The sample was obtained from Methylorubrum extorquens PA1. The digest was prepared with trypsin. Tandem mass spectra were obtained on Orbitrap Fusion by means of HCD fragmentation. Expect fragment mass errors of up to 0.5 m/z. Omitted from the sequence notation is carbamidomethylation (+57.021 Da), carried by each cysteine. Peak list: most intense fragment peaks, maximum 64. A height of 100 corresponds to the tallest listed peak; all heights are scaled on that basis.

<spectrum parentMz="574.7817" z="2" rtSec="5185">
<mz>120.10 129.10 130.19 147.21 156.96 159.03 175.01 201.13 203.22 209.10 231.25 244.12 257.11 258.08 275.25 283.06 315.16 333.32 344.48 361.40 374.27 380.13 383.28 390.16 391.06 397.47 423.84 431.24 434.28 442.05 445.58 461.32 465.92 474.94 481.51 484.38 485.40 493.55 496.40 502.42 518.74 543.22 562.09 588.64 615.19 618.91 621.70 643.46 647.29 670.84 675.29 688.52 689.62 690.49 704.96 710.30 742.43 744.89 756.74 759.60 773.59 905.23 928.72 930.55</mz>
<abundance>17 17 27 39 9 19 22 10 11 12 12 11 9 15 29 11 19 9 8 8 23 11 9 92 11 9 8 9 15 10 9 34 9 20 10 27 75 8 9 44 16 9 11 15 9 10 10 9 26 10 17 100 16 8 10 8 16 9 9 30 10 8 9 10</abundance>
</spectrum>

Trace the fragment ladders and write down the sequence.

Precursor neutral mass is 1147.549 Da (m/z 574.7817, charge state 2+).

y ions: C-terminus first, starting mass water plus a proton (19.018):
y1 147.21: +128.19 = K/Q
y2 275.25: +128.04 = K/Q
y3 374.27: +99.02 = V
y4 502.42: +128.15 = K/Q
y5 688.52: +186.10 = W
y6 759.60: +71.08 = A
Remainder from the last y ion to MH+: 388.96 = residues not identified by this step

b series from the N-terminal end, starting value H+ (1.007):
b ion 390.16: +389.15 = residues not identified by this step
b ion 461.32: +71.16 = A
b ion 647.29: +185.97 = W

Together the steps give [389.15 Da]AW(K/Q)V(K/Q)(K/Q), with each open stretch written as its mass.

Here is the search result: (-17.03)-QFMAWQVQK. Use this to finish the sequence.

Gap 389.15 -> (-17.03)-QFM (389.141)
Whole peptide: calculated 1147.548 Da, measured 1147.549.

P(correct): 99%
Interpreted peaks: imm. F = 120.10; y1-18 = 129.10; y1-17 = 130.19; y1 = 147.21; imm. W = 159.03; a2 = 231.25; y2 = 275.25; y5^2 = 344.48; y3 = 374.27; b3 = 390.16; b3+i = 391.06; b4 = 461.32; y4-17 = 485.40; y4 = 502.42; b5 = 647.29; y5 = 688.52; y5+i = 689.62; y6 = 759.60